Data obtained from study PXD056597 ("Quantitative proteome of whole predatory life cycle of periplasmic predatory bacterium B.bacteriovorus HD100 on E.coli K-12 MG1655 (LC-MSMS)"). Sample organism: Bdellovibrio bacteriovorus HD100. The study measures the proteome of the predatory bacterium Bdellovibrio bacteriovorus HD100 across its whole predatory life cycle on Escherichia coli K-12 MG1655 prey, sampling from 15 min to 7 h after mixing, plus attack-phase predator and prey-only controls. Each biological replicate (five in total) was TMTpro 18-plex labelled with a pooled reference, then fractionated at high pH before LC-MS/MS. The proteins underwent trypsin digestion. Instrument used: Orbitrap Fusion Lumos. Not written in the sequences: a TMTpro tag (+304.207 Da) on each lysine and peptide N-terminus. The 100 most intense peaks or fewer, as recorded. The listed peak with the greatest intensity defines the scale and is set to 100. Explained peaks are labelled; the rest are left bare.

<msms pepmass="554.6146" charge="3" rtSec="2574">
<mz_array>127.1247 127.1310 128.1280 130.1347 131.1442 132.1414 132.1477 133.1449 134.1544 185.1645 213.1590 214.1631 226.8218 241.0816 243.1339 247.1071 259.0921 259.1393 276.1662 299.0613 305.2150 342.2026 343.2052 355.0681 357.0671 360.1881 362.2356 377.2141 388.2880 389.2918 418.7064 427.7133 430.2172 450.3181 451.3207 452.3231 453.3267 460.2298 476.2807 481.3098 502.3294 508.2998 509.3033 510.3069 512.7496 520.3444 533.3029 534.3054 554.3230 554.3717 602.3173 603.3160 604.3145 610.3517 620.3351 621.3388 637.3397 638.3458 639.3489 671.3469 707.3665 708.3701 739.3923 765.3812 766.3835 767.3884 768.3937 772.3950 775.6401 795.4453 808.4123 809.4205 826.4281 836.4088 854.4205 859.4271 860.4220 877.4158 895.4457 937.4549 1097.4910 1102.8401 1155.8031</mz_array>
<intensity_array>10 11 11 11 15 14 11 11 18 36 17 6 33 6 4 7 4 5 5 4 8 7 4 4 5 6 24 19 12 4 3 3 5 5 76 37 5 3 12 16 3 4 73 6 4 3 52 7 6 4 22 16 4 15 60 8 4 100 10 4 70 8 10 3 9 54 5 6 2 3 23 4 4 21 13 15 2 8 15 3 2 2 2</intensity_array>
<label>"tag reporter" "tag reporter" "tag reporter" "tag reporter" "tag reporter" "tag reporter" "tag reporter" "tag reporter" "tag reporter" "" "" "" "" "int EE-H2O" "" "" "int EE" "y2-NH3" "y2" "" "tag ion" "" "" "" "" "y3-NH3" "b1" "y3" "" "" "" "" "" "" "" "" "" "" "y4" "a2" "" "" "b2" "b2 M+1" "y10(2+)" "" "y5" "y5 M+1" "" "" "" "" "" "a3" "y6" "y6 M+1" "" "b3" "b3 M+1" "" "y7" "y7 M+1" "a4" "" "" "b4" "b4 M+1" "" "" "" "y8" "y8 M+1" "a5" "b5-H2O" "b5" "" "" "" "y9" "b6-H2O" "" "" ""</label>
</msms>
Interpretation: GFEESTSSGVTTR (99%)
Mods: only the fixed ones
Elemental formula: C63[13C]7H113N17[15N]2O27
Theoretical neutral mass: 1660.8229 Da
Explained intensity: 66%
Bonds covered: 11 of 12
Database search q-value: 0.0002
Measured neutral mass: 1660.822 Da
Stretches of unproven order: T12-R13